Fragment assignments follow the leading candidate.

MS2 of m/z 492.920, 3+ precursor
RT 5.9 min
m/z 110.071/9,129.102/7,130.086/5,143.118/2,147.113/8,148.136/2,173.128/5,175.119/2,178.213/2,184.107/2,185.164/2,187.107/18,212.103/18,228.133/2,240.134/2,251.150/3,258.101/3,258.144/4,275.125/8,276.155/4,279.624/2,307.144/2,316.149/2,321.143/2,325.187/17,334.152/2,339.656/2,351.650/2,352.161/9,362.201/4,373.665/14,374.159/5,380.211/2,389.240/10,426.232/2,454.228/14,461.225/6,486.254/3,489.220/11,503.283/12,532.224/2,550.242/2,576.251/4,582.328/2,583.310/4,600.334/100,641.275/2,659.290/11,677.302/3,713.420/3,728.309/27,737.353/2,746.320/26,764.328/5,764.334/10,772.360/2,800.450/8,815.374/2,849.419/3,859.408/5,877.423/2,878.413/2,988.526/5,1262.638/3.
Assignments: y1 +K 147.113 | y2 +E 276.155 | y3 +L 389.240 | y4 +N 503.283 | y5 +P 600.334 | y6 +L 713.420 | y7 +S 800.450 | y9 +ST 988.526 | y11 +HH 1262.638 | b3 +DVH 352.161 | b4 +H 489.220 | b5 +S 576.251 | b6 +T 677.302 | b7 +S 764.334 | b8 +L 877.423 | y1-H2O 129.102 | y1-NH3 130.086 | y2-H2O 258.144 | y4-NH3 486.254 | y5-H2O 582.328 | y5-NH3 583.310 | b3-H2O 334.152 | b5-H2O(2+) 279.624 | b6-H2O 659.290 | b7-H2O 746.320 | b7-H2O(2+) 373.665 | b8-H2O 859.408 | a2 187.107 | a4 461.225 | a8 849.419 | int. PN-CO 184.107 | int. PN 212.103 | int. NL 228.133 | int. HH 275.125 | int. LPN 325.187 | int. PNLE 454.228 | imm(H) 110.071
Proposed peptides: {"DVHHSTSLPNLEK": 0.99}
Modifications: none; Theoretical neutral mass: 1475.7369 Da; Matched intensity: 80%; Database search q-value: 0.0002

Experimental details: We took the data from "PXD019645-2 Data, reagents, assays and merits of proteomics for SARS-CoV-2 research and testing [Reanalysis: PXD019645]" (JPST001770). Digestion protease: trypsin. For these measurements the instrument was Orbitrap Fusion Lumos.